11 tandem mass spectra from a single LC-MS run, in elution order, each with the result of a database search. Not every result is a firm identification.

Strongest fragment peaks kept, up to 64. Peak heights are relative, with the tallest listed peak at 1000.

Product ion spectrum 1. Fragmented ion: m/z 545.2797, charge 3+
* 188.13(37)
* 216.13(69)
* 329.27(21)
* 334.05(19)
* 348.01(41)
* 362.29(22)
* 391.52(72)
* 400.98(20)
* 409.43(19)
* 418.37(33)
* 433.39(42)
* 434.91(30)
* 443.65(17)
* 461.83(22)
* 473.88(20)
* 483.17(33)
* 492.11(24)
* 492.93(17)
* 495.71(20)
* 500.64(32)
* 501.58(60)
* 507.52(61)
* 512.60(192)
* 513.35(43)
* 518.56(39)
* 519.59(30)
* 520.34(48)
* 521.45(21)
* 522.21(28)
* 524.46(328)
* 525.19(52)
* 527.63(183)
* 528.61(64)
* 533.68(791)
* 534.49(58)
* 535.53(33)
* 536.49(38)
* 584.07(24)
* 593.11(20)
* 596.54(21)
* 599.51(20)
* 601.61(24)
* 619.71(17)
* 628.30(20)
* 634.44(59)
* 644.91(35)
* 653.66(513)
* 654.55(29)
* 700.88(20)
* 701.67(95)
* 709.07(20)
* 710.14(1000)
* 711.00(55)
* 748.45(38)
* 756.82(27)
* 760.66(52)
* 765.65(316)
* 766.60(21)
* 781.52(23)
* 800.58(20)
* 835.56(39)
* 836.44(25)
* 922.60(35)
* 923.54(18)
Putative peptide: NTLNRLSSNNSASQK
Estimated confidence: confident, 99%
Elemental formula: C64H112N24O26
From protein: Flagellin (hag, P02968)
What each peak is:
710.14 y13++
653.66 y12++
701.67 y13-NH3++
216.13 b2
634.44 y6
760.66 y14++
520.34 y5
433.39 y4
835.56 y8
748.45 y7
922.60 y9
418.37 y8++
836.44 y8 iso1
781.52 b7-H2O
461.83 y9++
362.29 y3
521.45 y5 iso1
329.27 b3
596.54 y11++
599.51 b5
923.54 y9 iso1

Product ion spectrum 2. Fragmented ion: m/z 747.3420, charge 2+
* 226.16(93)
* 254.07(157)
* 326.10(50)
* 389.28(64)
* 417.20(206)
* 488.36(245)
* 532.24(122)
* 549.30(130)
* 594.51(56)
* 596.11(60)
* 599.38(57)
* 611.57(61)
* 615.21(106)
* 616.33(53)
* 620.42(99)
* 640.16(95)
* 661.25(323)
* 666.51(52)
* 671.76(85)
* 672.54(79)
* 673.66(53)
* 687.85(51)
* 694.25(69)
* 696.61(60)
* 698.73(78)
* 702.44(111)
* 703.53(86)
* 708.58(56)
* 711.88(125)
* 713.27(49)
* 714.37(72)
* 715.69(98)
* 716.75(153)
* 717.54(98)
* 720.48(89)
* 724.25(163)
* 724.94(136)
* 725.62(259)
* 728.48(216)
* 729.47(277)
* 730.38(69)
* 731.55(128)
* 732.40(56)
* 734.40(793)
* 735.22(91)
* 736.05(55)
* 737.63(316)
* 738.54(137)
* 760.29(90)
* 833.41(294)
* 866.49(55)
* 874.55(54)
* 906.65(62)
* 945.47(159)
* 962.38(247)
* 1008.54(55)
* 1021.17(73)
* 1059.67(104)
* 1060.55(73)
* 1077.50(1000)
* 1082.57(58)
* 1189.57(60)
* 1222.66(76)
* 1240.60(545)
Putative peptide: (+26.02)-NLYDEVNADESAK
Estimated confidence: probable, 90%
From protein: UPF0342 protein YheA (yheA, O07542)
What each peak is:
1077.50 y10
734.40 y7
1240.60 y11
661.25 b5
833.41 y8
962.38 y9
417.20 b3
945.47 b8
254.07 b2
549.30 y5
532.24 b4
620.42 y6
226.16 a2
735.22 y7 iso1
760.29 b6
1222.66 y11-H2O
389.28 a3
1189.57 b10
874.55 b7

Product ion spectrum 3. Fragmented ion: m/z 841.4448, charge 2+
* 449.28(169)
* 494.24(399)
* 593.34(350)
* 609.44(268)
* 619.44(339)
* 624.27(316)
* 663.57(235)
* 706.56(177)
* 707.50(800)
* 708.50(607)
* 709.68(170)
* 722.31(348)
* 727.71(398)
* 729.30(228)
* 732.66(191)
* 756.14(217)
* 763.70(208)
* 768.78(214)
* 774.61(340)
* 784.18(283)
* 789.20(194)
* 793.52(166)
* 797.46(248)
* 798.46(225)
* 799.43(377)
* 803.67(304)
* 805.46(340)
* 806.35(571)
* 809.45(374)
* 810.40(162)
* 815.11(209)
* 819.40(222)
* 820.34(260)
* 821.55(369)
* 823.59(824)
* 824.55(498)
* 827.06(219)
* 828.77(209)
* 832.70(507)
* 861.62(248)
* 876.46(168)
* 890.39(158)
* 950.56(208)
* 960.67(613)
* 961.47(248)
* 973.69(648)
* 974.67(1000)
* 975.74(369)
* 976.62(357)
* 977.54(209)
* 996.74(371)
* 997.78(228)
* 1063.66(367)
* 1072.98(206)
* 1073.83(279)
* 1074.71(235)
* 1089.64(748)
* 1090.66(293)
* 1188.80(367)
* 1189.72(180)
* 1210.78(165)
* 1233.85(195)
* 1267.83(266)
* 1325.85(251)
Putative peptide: (+57.02)-VAEHVLDEIGITSNK
Estimated confidence: likely, 80%
Alternatives: other, unlikely, 20%
What each peak is:
1089.64 y10
832.70 parent-H2O++
494.24 b4
821.55 b7
1063.66 b9
1188.80 y11
976.62 y9
593.34 b5
619.44 y6
1090.66 y10 iso1
1325.85 y12
861.62 y8
663.57 y12++
977.54 y9 iso1
763.70 y14++
950.56 b8
1233.85 b11
732.66 y7
1189.72 y11 iso1
706.56 b6
449.28 y4
793.52 a7

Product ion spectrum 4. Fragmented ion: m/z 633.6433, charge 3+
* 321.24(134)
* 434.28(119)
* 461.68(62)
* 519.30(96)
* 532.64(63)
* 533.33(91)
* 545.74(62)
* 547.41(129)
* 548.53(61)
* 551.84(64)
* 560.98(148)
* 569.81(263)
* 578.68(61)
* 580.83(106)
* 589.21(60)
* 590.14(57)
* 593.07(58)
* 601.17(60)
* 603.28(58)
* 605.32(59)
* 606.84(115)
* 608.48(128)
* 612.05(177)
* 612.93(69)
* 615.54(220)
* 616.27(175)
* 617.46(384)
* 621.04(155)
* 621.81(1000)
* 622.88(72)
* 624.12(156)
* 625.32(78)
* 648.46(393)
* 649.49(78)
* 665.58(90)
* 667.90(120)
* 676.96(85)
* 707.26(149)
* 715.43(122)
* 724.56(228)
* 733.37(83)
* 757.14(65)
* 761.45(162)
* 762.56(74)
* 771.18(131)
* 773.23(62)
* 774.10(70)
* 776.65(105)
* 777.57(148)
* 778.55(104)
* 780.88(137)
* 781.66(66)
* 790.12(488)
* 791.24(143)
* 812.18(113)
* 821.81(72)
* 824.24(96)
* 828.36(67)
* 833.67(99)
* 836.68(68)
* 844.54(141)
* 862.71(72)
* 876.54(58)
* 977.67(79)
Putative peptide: EDRNFEMDTLTLLSSK
Estimated confidence: confident, 99%
Elemental formula: C80H131N21O30S
From protein: Aspartate-semialdehyde dehydrogenase (asd, Q04797)
What each peak is:
790.12 b13++
648.46 y6
617.46 b10-H2O++
569.81 b9++
724.56 b12-H2O++
761.45 y7
560.98 b9-H2O++
844.54 y8-H2O
780.88 b13-H2O++
321.24 y3
547.41 y5
667.90 b11-H2O++
434.28 y4
833.67 b14++
519.30 b8++
676.96 b11++
733.37 b12++
977.67 y9
649.49 y6 iso1
762.56 y7 iso1
862.71 y8
461.68 b7++
548.53 y5 iso1

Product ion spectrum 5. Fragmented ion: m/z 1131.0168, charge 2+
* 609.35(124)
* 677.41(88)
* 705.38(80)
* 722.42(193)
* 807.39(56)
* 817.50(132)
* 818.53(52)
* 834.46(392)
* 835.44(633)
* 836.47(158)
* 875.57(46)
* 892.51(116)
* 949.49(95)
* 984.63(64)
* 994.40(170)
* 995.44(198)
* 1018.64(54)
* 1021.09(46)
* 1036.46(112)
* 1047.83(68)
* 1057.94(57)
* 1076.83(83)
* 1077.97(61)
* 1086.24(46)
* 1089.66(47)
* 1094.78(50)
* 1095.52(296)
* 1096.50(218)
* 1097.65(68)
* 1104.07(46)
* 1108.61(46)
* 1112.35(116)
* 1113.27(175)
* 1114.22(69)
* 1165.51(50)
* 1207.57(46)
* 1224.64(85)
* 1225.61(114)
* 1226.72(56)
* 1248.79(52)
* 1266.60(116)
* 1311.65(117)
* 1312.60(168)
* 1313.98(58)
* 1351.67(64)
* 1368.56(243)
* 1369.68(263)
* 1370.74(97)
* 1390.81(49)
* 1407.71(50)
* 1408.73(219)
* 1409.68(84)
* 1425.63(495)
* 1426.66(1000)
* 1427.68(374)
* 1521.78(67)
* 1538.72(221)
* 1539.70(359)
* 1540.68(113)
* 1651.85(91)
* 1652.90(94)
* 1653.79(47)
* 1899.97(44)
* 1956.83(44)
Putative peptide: GYFQLILGGSETC(+57.02)PSC(+57.02)QGTGK isolated at M+1
Estimated confidence: probable, 90%
Elemental formula: C96H150N26O33S2
From protein: Uncharacterized protein YuiA (yuiA, O32110)
What each peak is:
1426.66 b13
835.44 b7
1425.63 y14
834.46 y8
1427.68 b13 iso1
1095.52 y10
1368.56 y13
1538.72 y15
1408.73 b13-H2O
1096.50 y10 iso1
722.42 b6
994.40 y9
836.47 b7 iso1
817.50 b7-H2O
609.35 b5
1311.65 y12
1266.60 b12
892.51 b8
1036.46 b10
949.49 b9
1652.90 y16 iso1
1651.85 y16
1224.64 y11
705.38 b6-NH3
1521.78 y15-NH3
1351.67 y13-NH3
807.39 a7
1018.64 b10-H2O
1248.79 b12-H2O
1165.51 b11
1407.71 y14-H2O
1207.57 y11-NH3
875.57 b8-NH3

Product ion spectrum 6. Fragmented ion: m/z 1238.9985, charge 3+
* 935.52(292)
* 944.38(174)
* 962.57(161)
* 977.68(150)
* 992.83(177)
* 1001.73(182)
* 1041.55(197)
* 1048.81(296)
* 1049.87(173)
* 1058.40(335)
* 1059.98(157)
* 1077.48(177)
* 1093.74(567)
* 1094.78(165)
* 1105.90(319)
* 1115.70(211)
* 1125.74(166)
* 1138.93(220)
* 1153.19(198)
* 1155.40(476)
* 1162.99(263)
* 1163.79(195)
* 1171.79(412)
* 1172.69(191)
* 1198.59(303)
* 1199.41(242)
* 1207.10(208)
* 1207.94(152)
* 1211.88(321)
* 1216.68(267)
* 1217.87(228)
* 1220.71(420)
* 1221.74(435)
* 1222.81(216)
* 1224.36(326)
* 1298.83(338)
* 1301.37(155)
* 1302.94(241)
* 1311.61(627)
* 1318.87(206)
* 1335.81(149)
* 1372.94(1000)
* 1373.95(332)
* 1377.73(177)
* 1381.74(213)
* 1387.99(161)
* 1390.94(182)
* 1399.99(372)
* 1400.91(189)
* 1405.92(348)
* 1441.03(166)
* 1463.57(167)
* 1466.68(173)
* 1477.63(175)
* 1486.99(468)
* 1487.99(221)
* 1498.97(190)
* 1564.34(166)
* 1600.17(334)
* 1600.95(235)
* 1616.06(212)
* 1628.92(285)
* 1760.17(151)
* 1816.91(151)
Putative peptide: LEELGVHAIMPGASPIGSGQ(+0.98)GILNPLNLSFIIEQAK
Estimated confidence: unlikely, 35%
Alternatives: LEELGVHAIMPGASPIGSGQGILN(+0.98)PLNLSFIIEQAK, unlikely, 25%; LEELGVHAIMPGASPIGSGQGILNPLN(+0.98)LSFIIEQAK, unlikely, 10%; LEELGVHAIMPGASPIGSGQGILNPLNLSFIIEQAK isolated at M+1, unlikely, 5%; other, unlikely, 25%
What each peak is, taking the likeliest candidate:
1372.94 y12
1093.74 b10
1486.99 y13
1220.71 b25++
1405.92 b14
1600.17 y14
1373.95 y12 iso1
1211.88 b25-H2O++
1048.81 y9
1487.99 y13 iso1
1616.06 b16 or y32++
1318.87 b13
1498.97 b30-H2O++
1390.94 b28++
1377.73 y27++
1049.87 y9 iso1
1094.78 b10 iso1
1760.17 b18

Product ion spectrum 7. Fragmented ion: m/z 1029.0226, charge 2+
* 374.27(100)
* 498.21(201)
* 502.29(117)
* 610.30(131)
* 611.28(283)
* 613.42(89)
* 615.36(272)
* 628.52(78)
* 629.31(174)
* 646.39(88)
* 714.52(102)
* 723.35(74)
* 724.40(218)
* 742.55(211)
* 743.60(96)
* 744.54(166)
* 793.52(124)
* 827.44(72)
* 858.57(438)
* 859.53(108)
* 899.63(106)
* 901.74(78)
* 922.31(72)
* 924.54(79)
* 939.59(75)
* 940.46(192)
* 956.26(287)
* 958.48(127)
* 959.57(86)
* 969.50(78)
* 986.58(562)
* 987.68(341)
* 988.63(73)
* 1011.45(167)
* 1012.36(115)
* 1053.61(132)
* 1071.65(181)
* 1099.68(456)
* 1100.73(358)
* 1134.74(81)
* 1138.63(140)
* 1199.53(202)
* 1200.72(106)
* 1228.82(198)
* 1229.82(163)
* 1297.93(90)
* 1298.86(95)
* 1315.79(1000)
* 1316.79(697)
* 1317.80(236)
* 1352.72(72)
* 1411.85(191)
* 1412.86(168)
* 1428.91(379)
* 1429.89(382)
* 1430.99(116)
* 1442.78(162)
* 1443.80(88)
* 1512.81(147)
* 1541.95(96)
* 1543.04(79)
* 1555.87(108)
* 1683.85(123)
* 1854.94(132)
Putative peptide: EGAEQ(+0.98)IISEIQNQ(+0.98)LQNLK
Estimated confidence: likely, 65%
Alternatives: EGAEQ(+0.98)IISEIQN(+0.98)QLQNLK, unlikely, 20%
These differ only in where the modification sits.
From protein: Transition state regulatory protein AbrB (abrB, P08874)
What each peak is, taking the likeliest candidate:
1315.79 y11
1316.79 y11 iso1
986.58 y8
1099.68 y9
858.57 y7
1429.89 y12 iso1
1428.91 y12
1100.73 y9 iso1
987.68 y8 iso1
611.28 b6-H2O
724.40 b7-H2O
742.55 b7
1199.53 b11
498.21 b5-H2O
1228.82 y10
940.46 b9-H2O
1411.85 y12-NH3
1071.65 b10
629.31 b6
1412.86 y12-NH3 iso1
744.54 y6
1229.82 y10 iso1
1442.78 b13
1053.61 b10-H2O
958.48 b9
1683.85 b15
502.29 y4
859.53 y7 iso1
1555.87 b14
1200.72 b11 iso1
714.52 a7
374.27 y3
1541.95 y13
743.60 b7 iso1
1443.80 b13 iso1
959.57 b9 iso1
1543.04 y13 iso1
969.50 y8-NH3

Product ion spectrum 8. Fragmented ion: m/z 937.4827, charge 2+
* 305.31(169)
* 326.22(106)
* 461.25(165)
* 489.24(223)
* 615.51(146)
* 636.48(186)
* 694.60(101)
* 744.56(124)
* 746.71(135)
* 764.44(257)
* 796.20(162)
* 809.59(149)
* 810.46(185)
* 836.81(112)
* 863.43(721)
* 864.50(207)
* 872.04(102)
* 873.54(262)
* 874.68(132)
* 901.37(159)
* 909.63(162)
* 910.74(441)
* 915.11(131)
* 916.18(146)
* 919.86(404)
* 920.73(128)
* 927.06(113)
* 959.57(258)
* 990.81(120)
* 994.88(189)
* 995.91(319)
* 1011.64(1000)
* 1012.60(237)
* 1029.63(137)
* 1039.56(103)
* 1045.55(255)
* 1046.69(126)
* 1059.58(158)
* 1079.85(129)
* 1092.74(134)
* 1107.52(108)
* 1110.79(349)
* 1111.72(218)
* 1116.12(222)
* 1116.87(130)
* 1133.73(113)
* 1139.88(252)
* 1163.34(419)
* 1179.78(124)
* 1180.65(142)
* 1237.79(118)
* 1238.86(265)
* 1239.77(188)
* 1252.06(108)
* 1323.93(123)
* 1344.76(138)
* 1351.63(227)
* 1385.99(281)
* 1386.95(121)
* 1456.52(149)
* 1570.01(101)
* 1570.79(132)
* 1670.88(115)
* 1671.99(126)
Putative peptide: (+26.02)-LADYFQVTTDYLLTGK
Estimated confidence: probable, 90%
From protein: HTH-type transcriptional regulator Xre (xre, P23789)
What each peak is:
1011.64 y9
863.43 b7
910.74 y8
1110.79 y10
1385.99 y12
1238.86 y11
764.44 b6
1012.60 y9 iso1
489.24 b4
1111.72 y10 iso1
864.50 b7 iso1
1239.77 y11 iso1
636.48 b5
305.31 y3
461.25 a4
809.59 y7
1180.65 b10
1092.74 y10-H2O
1671.99 b14 iso1
1386.95 y12 iso1
1670.88 b14
326.22 b3
694.60 y6
1570.01 b13

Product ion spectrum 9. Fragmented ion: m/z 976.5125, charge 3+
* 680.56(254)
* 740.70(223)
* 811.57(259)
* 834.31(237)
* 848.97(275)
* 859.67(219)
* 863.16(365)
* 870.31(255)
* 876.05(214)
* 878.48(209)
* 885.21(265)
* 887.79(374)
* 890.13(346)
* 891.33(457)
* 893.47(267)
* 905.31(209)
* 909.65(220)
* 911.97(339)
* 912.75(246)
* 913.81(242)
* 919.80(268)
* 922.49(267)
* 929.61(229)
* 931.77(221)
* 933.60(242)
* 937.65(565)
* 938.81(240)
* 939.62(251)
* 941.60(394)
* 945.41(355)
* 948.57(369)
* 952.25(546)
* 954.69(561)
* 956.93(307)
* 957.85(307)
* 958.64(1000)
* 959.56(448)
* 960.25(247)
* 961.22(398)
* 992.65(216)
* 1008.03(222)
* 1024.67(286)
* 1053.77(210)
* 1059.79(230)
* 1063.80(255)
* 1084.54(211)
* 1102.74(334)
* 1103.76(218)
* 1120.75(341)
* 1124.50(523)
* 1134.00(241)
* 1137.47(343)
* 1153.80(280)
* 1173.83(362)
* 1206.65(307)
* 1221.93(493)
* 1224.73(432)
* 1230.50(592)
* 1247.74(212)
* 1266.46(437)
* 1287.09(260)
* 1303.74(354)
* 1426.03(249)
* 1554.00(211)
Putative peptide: KAEQAN(+0.98)VGITFSEITLAESGTVVLFSSK
Estimated confidence: possible, 40%
Alternatives: KAEQ(+0.98)ANVGITFSEITLAESGTVVLFSSK, unlikely, 35%; other, unlikely, 25%
These differ only in where the modification sits.
What each peak is, taking the likeliest candidate:
1230.50 b24++
937.65 y9
1124.50 b22++
1224.73 y12
887.79 b17++
957.85 y18++
1024.67 y10 or b20++
1153.80 y11
680.56 y6
938.81 y9 iso1
1247.74 b12

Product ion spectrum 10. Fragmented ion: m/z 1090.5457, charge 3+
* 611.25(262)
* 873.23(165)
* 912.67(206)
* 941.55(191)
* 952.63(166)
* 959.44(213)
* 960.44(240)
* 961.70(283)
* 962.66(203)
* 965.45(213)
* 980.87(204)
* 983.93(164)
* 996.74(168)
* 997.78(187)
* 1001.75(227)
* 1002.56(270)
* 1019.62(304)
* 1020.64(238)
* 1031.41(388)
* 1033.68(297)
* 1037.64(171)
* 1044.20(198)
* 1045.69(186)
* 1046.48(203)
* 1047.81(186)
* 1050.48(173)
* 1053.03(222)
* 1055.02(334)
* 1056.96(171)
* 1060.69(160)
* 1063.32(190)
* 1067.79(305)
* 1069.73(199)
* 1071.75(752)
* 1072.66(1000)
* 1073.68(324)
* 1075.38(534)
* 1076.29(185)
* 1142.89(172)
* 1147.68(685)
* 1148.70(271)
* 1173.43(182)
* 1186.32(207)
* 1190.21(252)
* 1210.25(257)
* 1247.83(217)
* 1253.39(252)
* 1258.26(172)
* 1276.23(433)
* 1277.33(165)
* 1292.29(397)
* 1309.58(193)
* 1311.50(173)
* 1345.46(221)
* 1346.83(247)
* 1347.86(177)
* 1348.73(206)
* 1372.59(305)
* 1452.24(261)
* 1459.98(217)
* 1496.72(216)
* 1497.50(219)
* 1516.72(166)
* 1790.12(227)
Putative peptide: SIMGLM(+15.99)SLAVSTGTEVTLIAQGEDEQEALEK isolated at M+3
Estimated confidence: unlikely, 35%
Alternatives: SIM(+15.99)GLMSLAVSTGTEVTLIAQGEDEQEALEK isolated at M+3, unlikely, 25%; other, possible, 40%
These differ only in where the modification sits.
What each peak is, taking the likeliest candidate:
1147.68 y10
1019.62 b10
961.70 y8
1148.70 y10 iso1
1346.83 y12
1020.64 b10 iso1
1001.75 b10-H2O
1459.98 y13
1496.72 b29++
962.66 y8 iso1
996.74 b20++
1060.69 b21++

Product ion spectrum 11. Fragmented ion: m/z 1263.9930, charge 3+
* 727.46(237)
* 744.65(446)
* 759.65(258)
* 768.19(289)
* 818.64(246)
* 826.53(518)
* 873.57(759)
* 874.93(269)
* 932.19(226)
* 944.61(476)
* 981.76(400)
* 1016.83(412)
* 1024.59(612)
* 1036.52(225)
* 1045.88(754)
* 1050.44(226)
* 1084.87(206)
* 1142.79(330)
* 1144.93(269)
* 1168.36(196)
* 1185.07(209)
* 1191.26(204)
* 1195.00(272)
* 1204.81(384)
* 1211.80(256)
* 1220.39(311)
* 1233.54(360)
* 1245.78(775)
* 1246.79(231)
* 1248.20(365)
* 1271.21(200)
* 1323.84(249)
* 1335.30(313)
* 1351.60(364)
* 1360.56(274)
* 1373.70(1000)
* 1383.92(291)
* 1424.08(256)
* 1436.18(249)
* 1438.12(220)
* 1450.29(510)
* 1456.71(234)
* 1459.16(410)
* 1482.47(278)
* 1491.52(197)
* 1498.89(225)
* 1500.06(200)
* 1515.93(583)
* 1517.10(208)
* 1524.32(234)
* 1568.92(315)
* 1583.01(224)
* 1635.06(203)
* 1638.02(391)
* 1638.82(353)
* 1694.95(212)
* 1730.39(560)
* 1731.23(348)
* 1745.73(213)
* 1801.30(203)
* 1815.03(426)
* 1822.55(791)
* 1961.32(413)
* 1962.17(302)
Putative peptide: (+27.99)-LNGGAMRVPTPNVSLVDLVAELNQEVTAEEVNAALK
Estimated confidence: possible, 55%
Alternatives: LNGGAMRVPT(+27.99)PNVSLVDLVAELNQEVTAEEVNAALK, unlikely, 15%; LNGGAMRVPTPNVS(+27.99)LVDLVAELNQEVTAEEVNAALK, unlikely, 10%; other, unlikely, 20%
These differ only in where the modification sits.
From protein: Glyceraldehyde-3-phosphate dehydrogenase 1 (gapA, P09124)
What each peak is, taking the likeliest candidate:
1373.70 b26++
1822.55 b35++
873.57 y8
1045.88 y10
1515.93 y14
1730.39 b33++
944.61 y9
744.65 y7
1459.16 b28++
981.76 b19++
1638.02 b31++
1482.47 y28++
1424.08 b27++
1323.84 b25++
727.46 y7-NH3
932.19 b18++
1498.89 y14-NH3
1694.95 b32++
1185.07 y22++
1517.10 y14 iso1
1635.06 b16
1500.06 y14-NH3 iso1

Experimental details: The sample was obtained from Bacillus subtilis subsp. subtilis str. 168. Conditions of this sample: strain: 168 trp+; material: cells (intracellular proteins); extract: Lys-C digest; method: LTQ Orbitrap Elite, CID. Precursor fragmentation: CID. Fragment m/z values are accurate only to about 0.5.